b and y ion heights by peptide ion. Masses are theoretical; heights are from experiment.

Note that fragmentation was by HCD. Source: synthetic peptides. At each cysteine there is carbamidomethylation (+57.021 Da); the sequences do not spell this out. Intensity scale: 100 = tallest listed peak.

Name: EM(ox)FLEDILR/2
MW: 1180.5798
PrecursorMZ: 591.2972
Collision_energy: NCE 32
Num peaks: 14
175.119 18 y1
277.085 22 b2
288.203 13 y2
379.724 1 y6 2+
401.287 28 y3
424.154 7 b3
453.258 1 y7 2+
516.314 43 y4
526.776 2 y8 2+
537.238 1 b4
645.357 98 y5
758.441 62 y6
905.509 100 y7
1052.544 1 y8

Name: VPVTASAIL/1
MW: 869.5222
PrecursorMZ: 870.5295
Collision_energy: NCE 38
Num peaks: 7
197.128 100 b2
245.186 5 y2
296.197 22 b3
397.245 28 b4
468.282 10 b5
555.314 7 b6
626.351 7 b7

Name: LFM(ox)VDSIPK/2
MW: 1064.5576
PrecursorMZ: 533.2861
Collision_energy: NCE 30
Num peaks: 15
147.113 7 y1
244.166 100 y2
261.160 32 b2
357.250 4 y3
403.210 11 y7 2+
408.195 16 b3
444.282 14 y4
476.744 46 y8 2+
507.264 2 b4
559.309 23 y5
622.291 3 b5
658.377 54 y6
709.323 6 b6
805.412 93 y7
952.481 24 y8

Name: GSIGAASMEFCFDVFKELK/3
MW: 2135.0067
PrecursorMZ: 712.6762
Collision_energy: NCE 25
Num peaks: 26
145.061 1 b2
147.113 2 y1
258.145 2 b3
260.197 3 y2
315.166 3 b4
386.203 2 b5
389.239 1 y3
457.241 1 b6
517.334 1 y4
593.302 1 y9 2+
664.403 2 y5
666.836 3 y10 2+
731.358 3 y11 2+
763.471 2 y6
796.878 8 y12 2+
840.394 25 y13 2+
875.913 37 y14 2+
878.498 2 y7
911.431 23 y15 2+
939.942 100 y16 2+
996.484 7 y17 2+
1025.567 2 y8
1185.597 3 y9
1332.666 4 y10
1461.708 2 y11
1619.687 1 b15

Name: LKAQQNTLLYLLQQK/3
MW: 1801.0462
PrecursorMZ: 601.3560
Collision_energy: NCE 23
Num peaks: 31
147.113 5 y1
242.186 6 b2
258.661 1 y4 2+
275.171 8 y2
315.203 7 y5 2+
342.195 1 b6 2+
392.719 25 b7 2+
396.734 28 y6 2+
403.230 21 y3
449.261 25 b8 2+
453.276 22 y7 2+
505.803 26 b9 2+
509.818 3 y8 2+
516.314 57 y4
569.341 2 b5
587.335 29 b10 2+
629.398 52 y5
643.877 23 b11 2+
683.383 3 b6
700.419 5 b12 2+
764.448 2 b13 2+
780.941 1 y13 2+
784.431 24 b7
792.461 100 y6
828.478 4 b14 2+
897.515 47 b8
905.545 66 y7
1010.599 30 b9
1018.630 8 y8
1173.663 9 b10
1286.747 2 b11